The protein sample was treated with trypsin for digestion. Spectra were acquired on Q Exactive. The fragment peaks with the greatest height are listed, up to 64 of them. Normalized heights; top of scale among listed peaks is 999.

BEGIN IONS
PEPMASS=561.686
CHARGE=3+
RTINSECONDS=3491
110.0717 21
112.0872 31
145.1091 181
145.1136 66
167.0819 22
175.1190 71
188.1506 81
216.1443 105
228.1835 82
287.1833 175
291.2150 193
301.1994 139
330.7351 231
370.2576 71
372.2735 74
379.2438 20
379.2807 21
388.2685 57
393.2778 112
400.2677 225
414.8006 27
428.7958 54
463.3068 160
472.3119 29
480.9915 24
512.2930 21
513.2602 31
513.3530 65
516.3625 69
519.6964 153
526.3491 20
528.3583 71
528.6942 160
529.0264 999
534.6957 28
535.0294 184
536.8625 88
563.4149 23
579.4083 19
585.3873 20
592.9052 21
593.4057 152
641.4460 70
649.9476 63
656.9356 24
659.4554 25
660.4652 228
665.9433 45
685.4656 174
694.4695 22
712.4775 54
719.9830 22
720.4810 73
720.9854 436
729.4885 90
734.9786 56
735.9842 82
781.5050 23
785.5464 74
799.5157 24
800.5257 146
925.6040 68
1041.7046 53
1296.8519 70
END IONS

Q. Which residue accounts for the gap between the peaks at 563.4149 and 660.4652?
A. Gap 97.0503: proline (P), residue mass 97.0528.

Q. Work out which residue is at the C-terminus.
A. That is lysine (K).

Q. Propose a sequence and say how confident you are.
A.
1) (itraq4)-AAILK(itraq4)AS(ph)PK(itraq4)K(itraq4)	high

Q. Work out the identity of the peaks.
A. 145.1091 -> whole tag, 188.1506 -> a1, 216.1443 -> b1, 287.1833 -> b2, 291.2150 -> y1, 330.7351 -> y3(2+), 370.2576 -> internal-PK(itraq4), 372.2735 -> a3, 393.2778 -> b5(2+), 400.2677 -> b3, 428.7958 -> b6(2+), 463.3068 -> b7-H3PO4(2+), 512.2930 -> b7(2+), 513.3530 -> b4, 529.0264 -> p-H3PO4(3+), 536.8625 -> y6-H3PO4(2+), 563.4149 -> y2, 593.4057 -> y7-H3PO4(2+), 649.9476 -> y8-H3PO4(2+), 660.4652 -> y3, 685.4656 -> y9-H3PO4(2+), 729.4885 -> y4-H3PO4, 785.5464 -> b5, 800.5257 -> y5-H3PO4, 925.6040 -> b7-H3PO4